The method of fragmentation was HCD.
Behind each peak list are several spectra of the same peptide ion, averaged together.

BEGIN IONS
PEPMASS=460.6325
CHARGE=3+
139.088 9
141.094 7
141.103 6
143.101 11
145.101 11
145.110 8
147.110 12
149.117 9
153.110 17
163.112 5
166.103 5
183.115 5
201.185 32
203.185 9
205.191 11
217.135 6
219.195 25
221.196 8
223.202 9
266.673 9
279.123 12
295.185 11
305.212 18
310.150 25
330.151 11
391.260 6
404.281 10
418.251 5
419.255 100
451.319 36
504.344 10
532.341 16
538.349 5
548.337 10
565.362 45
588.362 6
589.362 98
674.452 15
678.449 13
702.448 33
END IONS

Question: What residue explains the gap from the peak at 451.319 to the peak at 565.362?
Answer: The spacing of 114.043 matches asparagine (N), whose residue mass is 114.043.

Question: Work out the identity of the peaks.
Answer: 451.319 y1 +K[+304.2054], 565.362 y2 +N, 678.449 y3 +L, 419.255 b1 +[+304.2054]-N, 532.341 b2 +I, 589.362 b3 +G, 702.448 b4 +L, 548.337 y2-NH3, 391.260 a1, 504.344 a2, 674.452 a4, 305.212 whole tag

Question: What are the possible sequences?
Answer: [+304.2054]-NIGLLNK[+304.2054] (prob. 99%)

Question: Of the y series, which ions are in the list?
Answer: y1, y2 and y3.

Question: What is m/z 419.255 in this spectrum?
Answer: The ion b1 gives the peak at m/z 419.255; it corresponds to the first residue (N), charge 1+.

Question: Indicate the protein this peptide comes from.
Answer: GTP cyclohydrolase-2 (ribA, P0A7I7), residues 95 to 101.

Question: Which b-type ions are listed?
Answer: b1, b2, b3 and b4.